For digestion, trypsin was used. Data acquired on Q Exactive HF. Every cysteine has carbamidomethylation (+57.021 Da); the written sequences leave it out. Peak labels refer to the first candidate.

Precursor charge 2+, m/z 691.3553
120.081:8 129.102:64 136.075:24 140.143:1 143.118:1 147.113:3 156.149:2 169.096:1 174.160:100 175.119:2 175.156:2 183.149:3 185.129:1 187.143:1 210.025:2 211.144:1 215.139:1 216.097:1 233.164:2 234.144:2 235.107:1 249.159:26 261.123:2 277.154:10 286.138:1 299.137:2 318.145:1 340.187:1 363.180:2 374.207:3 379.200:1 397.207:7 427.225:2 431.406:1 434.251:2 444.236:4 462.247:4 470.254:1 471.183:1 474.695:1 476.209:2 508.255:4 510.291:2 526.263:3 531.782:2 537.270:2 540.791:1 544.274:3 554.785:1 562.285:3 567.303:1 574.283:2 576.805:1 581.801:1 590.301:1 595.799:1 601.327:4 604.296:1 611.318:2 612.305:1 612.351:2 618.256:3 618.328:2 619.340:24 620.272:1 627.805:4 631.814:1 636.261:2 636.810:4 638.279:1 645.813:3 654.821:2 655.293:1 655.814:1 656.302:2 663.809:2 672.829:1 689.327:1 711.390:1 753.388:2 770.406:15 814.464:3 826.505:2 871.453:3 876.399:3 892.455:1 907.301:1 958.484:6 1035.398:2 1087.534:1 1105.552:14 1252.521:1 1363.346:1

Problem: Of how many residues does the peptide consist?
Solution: Its length is 11 residues.

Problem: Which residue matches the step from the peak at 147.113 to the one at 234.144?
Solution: The distance between the peaks is 87.031, which fits the residue mass of serine (S), 87.032.

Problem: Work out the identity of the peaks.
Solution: {"y1": 147.113, "y2": 234.144, "y3": 397.207, "y4": 510.291, "y6": 770.406, "y7": 871.453, "y8": 958.484, "y9": 1105.552, "b2": 277.154, "b5": 612.305, "y1-H2O": 129.102, "y3-H2O": 379.200, "y7-H2O^2+": 427.225, "y9-H2O": 1087.534, "y9-H2O^2+": 544.274, "a2": 249.159, "int STP": 286.138, "int PYI": 374.207, "int PYIY": 537.270, "imm F": 120.081, "imm Y": 136.075}

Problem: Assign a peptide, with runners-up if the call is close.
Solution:
- YLFSTPYIYSK 99%

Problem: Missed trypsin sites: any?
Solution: No missed cleavages.

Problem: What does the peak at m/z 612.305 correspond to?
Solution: You are looking at b5 at m/z 612.305, which corresponds to the first 5 residues (YLFST), charge 1+.

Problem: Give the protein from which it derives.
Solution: Transporter substrate-binding domain-containing protein (RI536_05270, A0A843QU95, Lactiplantibacillus pentosus), residues 121 to 131; it is shared, with other genes numbering 13.